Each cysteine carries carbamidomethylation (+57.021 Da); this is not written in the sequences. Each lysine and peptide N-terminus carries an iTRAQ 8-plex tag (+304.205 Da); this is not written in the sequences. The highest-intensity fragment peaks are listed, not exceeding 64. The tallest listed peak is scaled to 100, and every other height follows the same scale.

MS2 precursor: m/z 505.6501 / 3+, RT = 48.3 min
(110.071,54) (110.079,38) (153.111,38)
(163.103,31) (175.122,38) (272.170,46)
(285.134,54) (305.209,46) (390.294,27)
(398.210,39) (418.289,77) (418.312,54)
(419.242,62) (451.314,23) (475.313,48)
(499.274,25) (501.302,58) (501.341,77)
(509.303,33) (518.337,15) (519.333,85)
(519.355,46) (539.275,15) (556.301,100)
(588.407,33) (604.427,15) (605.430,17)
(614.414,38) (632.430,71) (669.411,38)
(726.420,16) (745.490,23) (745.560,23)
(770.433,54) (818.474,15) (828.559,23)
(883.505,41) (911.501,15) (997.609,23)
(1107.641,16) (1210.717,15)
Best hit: LTLLTLHFPR
Confidence: 99%
Runners-up: -
Molecular formula: C65[13C]7H119N18[15N]O16; Precursor error: -0.2 ppm; Matched intensity: 48%; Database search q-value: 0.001; From protein: ERCC4 domain-containing protein (ERCC4, A0ABI7XAM8); Position in protein: 751-760; Organism: Felis catus; Neutral mass: 1513.928 Da
Fragment matches: y4+ (556.301), b2-H2O+ (501.341), b1+ (418.289), b3+ (632.430), y3+ (419.242), imm(H) (110.071), int HF (285.134), y6+ (770.433), y2+ (272.170), y7+ (883.505), y1+ (175.122), b3-H2O+ (614.414), b5-H2O+ (828.559), y4-NH3+ (539.275), a3+ (604.427)

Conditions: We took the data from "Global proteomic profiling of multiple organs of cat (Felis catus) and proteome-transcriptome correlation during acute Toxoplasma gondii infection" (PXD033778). Material from Felis catus was analysed. Sample conditions: time: 7 days post-infection. The proteins underwent trypsin digestion. Note that the instrument was TripleTOF 5600.